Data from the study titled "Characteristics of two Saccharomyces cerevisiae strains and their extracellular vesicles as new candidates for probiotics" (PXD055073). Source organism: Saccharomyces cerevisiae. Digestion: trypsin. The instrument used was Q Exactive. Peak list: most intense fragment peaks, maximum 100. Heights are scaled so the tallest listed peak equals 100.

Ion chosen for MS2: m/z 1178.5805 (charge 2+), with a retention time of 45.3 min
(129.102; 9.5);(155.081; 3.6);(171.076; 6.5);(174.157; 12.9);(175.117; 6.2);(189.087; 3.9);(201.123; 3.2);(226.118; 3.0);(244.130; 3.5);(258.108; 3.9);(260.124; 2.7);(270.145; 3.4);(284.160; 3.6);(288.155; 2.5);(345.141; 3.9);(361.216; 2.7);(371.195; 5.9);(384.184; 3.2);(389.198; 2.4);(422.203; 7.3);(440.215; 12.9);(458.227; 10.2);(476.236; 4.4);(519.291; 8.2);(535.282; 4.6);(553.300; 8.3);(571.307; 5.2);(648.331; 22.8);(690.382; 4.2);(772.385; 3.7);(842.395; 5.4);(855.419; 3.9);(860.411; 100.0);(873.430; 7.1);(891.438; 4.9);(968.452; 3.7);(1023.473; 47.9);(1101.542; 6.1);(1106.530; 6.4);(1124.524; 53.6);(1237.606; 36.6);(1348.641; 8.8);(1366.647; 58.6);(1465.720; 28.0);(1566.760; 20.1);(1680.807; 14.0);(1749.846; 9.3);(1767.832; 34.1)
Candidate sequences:
1. LSTSSISNTVELTYPDEGTSVR (99%)
Modifications: none; Formula: C99H162N26O40; Theoretical neutral mass: 2355.1442 Da; Precursor error: +1.0 ppm; Bonds covered: 16 of 21; Protein match: Protein EGT2 (EGT2, P42835); Neutral mass: 2355.146 Da
Assigned peaks: [(860.411, "y8"), (1366.647, "y12"), (1124.524, "y10"), (1023.473, "y9"), (1237.606, "y11"), (1767.832, "y16"), (1465.720, "y13"), (648.331, "y6"), (1566.760, "y14"), (1680.807, "y15"), (458.227, "b5-H2O"), (1749.846, "y16-H2O"), (1348.641, "y12-H2O"), (519.291, "y5"), (873.430, "b9-H2O"), (171.076, "ST-H2O internal"), (1106.530, "y10-H2O"), (175.117, "y1"), (1101.542, "b11-H2O"), (371.195, "b4-H2O"), (842.395, "y8-H2O"), (571.307, "b6-H2O"), (891.438, "b9"), (476.236, "b5"), (189.087, "ST internal"), (772.385, "b8-H2O"), (284.160, "b3-H2O"), (270.145, "SSI-H2O internal"), (201.123, "b2"), (361.216, "y3"), (288.155, "SSI internal"), (389.198, "b4")]